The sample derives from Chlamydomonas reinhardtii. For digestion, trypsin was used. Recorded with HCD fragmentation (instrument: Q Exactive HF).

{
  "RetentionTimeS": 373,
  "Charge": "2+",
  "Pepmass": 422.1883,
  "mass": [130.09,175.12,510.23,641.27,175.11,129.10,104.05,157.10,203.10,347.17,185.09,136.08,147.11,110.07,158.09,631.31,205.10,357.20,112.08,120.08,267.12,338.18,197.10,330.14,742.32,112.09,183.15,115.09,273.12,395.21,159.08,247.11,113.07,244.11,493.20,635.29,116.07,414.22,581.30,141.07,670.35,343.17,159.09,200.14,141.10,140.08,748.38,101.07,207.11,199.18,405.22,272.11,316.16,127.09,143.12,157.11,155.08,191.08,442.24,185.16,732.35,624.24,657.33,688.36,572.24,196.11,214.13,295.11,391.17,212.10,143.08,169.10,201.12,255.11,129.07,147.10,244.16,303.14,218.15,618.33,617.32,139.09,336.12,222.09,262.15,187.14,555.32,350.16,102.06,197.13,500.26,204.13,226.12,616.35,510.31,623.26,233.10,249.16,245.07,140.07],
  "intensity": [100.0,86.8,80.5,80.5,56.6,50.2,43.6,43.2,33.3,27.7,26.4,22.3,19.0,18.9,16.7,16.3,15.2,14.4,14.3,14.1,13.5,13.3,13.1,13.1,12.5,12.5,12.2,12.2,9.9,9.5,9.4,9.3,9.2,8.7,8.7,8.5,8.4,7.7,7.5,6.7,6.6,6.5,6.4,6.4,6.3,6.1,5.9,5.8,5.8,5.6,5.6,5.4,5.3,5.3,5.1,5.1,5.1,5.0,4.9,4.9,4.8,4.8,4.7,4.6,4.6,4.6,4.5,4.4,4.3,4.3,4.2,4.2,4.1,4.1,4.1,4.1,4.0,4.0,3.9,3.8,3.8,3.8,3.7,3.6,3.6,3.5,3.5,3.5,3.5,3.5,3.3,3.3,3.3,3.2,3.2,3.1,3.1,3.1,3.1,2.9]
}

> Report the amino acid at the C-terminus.
Residue: arginine (R).

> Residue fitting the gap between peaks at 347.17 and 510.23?
Delta = 163.06; match: tyrosine (Y) (residue mass 163.06).

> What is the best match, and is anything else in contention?
TTMYGDR [very strong]

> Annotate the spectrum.
104.05: immonium M; 112.09: immonium R-17; 136.08: immonium Y; 157.11: y1-18; 158.09: y1-17; 175.11: a2; 175.12: y1; 185.09: b2-18; 203.10: b2; 205.10: TM-28 internal; 233.10: TM internal; 247.11: y4-17^2; 267.12: MY-28 internal; 273.12: y2-17; 295.11: MY internal; 330.14: y3-17; 336.12: YGD internal; 347.17: y3; 493.20: y4-17; 510.23: y4; 623.26: y5-18; 624.24: y5-17; 641.27: y5; 742.32: y6

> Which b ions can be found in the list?
b2.

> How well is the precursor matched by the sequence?
Error +3.3 ppm vs. calculated m/z 422.1869.